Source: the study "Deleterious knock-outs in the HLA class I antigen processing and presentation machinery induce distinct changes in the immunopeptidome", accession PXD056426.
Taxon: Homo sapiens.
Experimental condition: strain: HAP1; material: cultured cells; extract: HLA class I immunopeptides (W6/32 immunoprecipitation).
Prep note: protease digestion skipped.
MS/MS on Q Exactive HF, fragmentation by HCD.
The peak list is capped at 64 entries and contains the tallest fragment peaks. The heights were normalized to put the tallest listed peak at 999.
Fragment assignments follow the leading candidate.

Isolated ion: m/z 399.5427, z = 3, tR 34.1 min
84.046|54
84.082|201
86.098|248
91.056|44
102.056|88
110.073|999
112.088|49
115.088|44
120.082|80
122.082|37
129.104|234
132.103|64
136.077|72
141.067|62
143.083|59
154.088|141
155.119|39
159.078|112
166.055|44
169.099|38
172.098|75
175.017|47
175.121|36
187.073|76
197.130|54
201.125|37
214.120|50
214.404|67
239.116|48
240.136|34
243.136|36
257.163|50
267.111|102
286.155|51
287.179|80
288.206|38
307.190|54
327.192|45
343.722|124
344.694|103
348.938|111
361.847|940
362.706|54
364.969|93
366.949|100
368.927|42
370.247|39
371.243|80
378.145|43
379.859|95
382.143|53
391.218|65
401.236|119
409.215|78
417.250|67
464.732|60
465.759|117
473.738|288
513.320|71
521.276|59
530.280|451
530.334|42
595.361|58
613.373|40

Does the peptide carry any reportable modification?
No reportable modification.

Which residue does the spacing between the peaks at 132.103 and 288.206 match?
The peaks are 156.103 apart, matching arginine (R) with residue mass 156.101.

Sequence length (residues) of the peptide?
9 residues.

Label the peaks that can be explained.
132.103: y1
288.206: y2
417.250: y3
530.334: y4
343.722: y5^2
401.236: y6^2
465.759: y7^2
530.280: y8^2
267.111: b2
521.276: y8-H2O^2
378.145: b3-H2O
239.116: a2
84.046: E-H2O immonium
86.098: L/I immonium
102.056: E immonium
110.073: H immonium
112.088: R-NH3 immonium

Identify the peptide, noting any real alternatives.
HEEDRLERL
Reliability: 99%

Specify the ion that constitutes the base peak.
You are looking at H immonium at m/z 110.073, which corresponds to the immonium ion of histidine.

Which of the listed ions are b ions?
b2.

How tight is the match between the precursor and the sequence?
Taking 399.5388 as the calculated m/z, the error equals +9.8 ppm.

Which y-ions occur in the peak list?
y1, y2, y3, y4, y5, y6, y7 and y8.